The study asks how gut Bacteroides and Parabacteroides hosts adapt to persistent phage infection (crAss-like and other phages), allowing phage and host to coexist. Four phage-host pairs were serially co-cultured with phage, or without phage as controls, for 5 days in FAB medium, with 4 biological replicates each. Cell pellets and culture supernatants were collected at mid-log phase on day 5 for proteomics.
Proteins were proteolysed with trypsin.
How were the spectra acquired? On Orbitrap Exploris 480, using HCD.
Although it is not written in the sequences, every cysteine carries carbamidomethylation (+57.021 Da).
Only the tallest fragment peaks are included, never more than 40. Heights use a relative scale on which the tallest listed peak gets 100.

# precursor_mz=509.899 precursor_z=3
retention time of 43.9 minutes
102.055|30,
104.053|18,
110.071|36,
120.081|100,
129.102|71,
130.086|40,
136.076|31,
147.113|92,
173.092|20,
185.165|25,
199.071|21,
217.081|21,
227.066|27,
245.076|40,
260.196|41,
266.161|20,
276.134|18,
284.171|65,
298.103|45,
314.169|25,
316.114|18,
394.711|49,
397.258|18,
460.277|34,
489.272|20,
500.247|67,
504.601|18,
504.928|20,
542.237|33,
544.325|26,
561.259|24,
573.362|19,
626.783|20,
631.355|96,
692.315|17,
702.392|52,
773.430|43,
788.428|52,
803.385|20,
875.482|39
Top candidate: AGFMSMDPHNGHVK
Assignment confidence: good, 85%
Chemical formula: C65H98N20O19S2; Bonds covered: 4 of 13; Measured neutral mass: 1526.675 Da
Annotation: 104.053 immonium M, 110.071 immonium H, 120.081 immonium F, 129.102 y1-H2O, 130.086 y1-NH3, 147.113 y1, 276.134 b3, 394.711 y7^2, 561.259 y10^2, 626.783 y11^2
Probable second peptide in the scan: EDAASFIHK, 2+, precursor 509.25. Ions: 245.076 b2, 284.171 y2, 316.114 b3, 397.258 y3, 544.325 y4, 631.355 y5, 702.392 y6, 773.430 y7